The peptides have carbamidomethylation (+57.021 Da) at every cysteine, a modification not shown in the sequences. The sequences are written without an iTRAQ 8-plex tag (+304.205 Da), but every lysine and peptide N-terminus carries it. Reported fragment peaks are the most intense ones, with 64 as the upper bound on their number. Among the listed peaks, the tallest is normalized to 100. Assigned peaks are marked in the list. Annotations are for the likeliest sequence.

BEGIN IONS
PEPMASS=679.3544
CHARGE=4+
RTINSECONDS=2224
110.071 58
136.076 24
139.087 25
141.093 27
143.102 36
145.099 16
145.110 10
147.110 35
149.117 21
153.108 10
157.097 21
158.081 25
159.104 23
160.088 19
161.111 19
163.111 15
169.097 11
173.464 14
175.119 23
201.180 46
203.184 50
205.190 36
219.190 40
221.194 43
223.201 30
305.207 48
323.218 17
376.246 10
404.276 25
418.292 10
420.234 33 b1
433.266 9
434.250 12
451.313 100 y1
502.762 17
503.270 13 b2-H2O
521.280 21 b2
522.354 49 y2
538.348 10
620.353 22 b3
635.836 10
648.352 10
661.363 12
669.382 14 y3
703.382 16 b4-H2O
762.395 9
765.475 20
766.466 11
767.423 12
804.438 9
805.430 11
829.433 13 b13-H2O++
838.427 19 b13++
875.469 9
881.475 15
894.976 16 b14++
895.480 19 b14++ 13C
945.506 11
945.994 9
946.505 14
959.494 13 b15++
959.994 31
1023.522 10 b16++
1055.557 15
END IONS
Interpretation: DTVTQDNGIRPSSLEQM[+15.9949]AK, almost certain, 99%
Cleavages seen: 9 of 18 | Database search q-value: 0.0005 | Observed mass: 2713.388 Da

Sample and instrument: Species: Sus scrofa domesticus. Experimental condition: run type: fraction series; strain: Duroc x Landrace x Large White crossbred; material: longissimus dorsi skeletal muscle; multiplexed diets: control (1.31% lysine), lysine deficiency (0.83% lysine), lysine rescue, pooled reference; fraction: 10. Digest: trypsin. Mass spectrometer: Orbitrap Fusion. Fragmentation method: HCD.